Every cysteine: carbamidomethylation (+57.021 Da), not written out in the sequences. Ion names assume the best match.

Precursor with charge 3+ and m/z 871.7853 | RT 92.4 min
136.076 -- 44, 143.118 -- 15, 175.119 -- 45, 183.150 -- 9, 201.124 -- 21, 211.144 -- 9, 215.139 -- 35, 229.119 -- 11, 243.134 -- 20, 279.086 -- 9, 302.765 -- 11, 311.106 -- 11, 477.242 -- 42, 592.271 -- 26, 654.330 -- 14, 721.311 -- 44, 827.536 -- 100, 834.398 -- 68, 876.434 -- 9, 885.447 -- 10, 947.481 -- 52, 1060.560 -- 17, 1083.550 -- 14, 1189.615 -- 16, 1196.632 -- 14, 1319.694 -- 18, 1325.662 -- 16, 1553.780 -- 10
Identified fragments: 834.40 y8, 947.48 y9, 175.12 y1, 721.31 y7, 477.24 y5, 215.14 a2, 592.27 y6, 201.12 int(LD-CO), 243.13 b2, 1060.56 y10, 1325.66 b12, 1189.62 y11, 654.33 b12-H2O^2+, 1196.63 b11, 1083.55 b10, 229.12 int(LD), 1553.78 b14, 885.45 b8
Matches:
1) EILDSRGNPTLEVEILLEDGSSAR, 0.99
Modified residues: none; Elemental formula: C110H185N31O42; Error: +1.8 ppm; Order not shown by the fragments: E1-I2, L3-N8, P9-T10, G20-A23

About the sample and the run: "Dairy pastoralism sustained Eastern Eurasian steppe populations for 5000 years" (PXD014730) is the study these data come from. Sample conditions: organism: Homo sapiens (ancient); material: dental calculus; extract: demineralized, SP3 protein extraction. enzyme=trypsin. Note that the instrument was Q Exactive.